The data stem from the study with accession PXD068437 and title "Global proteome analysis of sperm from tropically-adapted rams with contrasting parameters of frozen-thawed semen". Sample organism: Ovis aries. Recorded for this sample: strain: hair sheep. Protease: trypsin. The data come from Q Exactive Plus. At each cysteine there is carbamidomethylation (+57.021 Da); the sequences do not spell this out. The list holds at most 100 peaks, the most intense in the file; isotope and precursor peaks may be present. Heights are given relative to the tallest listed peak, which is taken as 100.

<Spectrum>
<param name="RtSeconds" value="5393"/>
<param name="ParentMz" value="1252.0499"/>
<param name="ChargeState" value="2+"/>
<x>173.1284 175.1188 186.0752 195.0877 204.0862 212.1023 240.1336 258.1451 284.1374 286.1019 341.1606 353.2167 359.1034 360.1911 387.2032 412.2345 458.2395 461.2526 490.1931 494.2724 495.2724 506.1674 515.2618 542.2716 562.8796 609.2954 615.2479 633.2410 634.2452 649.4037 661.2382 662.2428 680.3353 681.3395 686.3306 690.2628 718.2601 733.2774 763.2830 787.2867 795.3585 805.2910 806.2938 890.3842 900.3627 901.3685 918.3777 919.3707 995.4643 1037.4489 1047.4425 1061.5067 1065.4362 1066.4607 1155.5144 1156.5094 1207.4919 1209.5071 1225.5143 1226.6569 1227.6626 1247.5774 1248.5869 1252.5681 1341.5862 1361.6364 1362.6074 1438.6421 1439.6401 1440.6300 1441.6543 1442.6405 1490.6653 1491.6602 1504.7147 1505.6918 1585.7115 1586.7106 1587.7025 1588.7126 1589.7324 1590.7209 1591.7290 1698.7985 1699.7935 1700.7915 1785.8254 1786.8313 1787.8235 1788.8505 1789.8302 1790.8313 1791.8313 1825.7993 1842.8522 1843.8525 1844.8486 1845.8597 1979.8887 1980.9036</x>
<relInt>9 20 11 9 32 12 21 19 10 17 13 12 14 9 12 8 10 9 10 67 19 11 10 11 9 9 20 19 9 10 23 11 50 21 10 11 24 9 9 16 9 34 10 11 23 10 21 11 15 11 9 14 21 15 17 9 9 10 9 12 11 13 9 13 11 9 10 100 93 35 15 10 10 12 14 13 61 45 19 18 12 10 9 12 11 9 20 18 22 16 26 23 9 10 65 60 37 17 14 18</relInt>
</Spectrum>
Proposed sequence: DCTFHGSIFPWCSLDADYVGR
Probability: 0.99
Next best: none found
Modifications: only the fixed ones
Formula: C111H155N29O34S2
Error: +4.8 ppm
Intensity explained: 67%
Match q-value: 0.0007
Peaks accounted for: y(1) +R at 175.1188, y(4) +YVG at 494.2724, y(5) +D at 609.2954, y(6) +A at 680.3353, y(7) +D at 795.3585, y(9) +SL at 995.4643, y(10) +C at 1155.5144, y(11) +W at 1341.5862, y(12) +P at 1438.6421, y(13) +F at 1585.7115, y(14) +I at 1698.7985, y(15) +S at 1785.8254, y(16) +G at 1842.8522, y(17) +H at 1979.8887, b(5) at 661.2382, b(6) +G at 718.2601, b(7) +S at 805.2910, b(8) +I at 918.3777, b(9) +F at 1065.4362, y(16)-NH3 at 1825.7993, b(3)-H2O at 359.1034, b(4)-H2O at 506.1674, b(7)-H2O at 787.2867, b(8)-H2O at 900.3627, b(9)-H2O at 1047.4425, a(5) at 633.2410, a(6) at 690.2628, a(8) at 890.3842, a(9) at 1037.4489, int HG at 195.0877, int GSI-H2O at 240.1336, int GSI at 258.1451, int PW at 284.1374, y(4) isotope at 495.2724, a(5) isotope at 634.2452, b(5) isotope at 662.2428, y(6) isotope at 681.3395, b(7) isotope at 806.2938, b(8)-H2O isotope at 901.3685, y(10) isotope at 1156.5094, y(12) isotope at 1439.6401, y(13) isotope at 1586.7106, y(13) 2nd isotope at 1587.7025, y(13) 3rd isotope at 1588.7126, y(14) isotope at 1699.7935, y(14) 2nd isotope at 1700.7915, y(15) isotope at 1786.8313, y(15) 2nd isotope at 1787.8235, y(16) isotope at 1843.8525, y(16) 2nd isotope at 1844.8486, y(16) 3rd isotope at 1845.8597, y(17) isotope at 1980.9036